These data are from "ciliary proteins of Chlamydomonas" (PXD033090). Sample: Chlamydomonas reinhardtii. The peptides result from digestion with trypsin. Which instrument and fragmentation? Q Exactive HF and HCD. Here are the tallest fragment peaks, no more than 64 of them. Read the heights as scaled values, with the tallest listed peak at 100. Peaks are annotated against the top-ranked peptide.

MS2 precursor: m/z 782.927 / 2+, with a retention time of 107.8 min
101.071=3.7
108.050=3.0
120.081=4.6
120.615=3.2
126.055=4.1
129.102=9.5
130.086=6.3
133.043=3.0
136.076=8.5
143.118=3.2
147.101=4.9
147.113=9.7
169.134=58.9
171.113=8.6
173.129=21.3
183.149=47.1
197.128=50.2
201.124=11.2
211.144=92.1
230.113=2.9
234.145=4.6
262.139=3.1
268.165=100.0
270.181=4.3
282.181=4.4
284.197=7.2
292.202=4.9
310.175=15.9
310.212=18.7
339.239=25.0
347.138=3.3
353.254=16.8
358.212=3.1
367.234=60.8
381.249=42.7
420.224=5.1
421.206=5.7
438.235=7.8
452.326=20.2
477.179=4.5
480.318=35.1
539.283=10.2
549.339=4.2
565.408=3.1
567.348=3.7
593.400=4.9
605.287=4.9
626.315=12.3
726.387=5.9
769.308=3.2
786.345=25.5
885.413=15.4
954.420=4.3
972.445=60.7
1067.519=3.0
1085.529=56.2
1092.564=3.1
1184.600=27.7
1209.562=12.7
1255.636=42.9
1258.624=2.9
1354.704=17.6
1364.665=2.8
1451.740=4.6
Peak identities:
m/z 147.11: y1
m/z 310.18: y2
m/z 438.24: y3
m/z 539.28: y4
m/z 626.32: y5
m/z 786.35: y6
m/z 885.41: y7
m/z 972.45: y8
m/z 1085.53: y9
m/z 1184.60: y10
m/z 1255.64: y11
m/z 1354.70: y12
m/z 726.39: y13^2
m/z 211.14: b2
m/z 310.21: b3
m/z 381.25: b4
m/z 480.32: b5
m/z 593.40: b6
m/z 129.10: y1-H2O
m/z 130.09: y1-NH3
m/z 420.22: y3-H2O
m/z 421.21: y3-NH3
m/z 1067.52: y9-H2O
m/z 292.20: b3-H2O
m/z 183.15: a2
m/z 353.25: a4
m/z 452.33: a5
m/z 565.41: a6
m/z 143.12: internal VA-CO
m/z 169.13: internal PV-CO
m/z 171.11: internal VA
m/z 173.13: internal LS-CO
m/z 197.13: internal PV
m/z 201.12: internal LS
m/z 230.11: internal TQ
m/z 268.17: internal PVA
m/z 270.18: internal VAV
m/z 284.20: internal AVL
m/z 347.14: internal SVC(cam)
m/z 367.23: internal PVAV
m/z 477.18: internal C(cam)STQ
m/z 567.35: internal PVAVLS
m/z 101.07: Q immonium
m/z 133.04: C(cam) immonium
m/z 136.08: Y immonium
First choice: IPVAVLSVC(cam)STQYK
P(correct): 99%
Share of listed intensity explained: 90%
Stretches of unproven order: none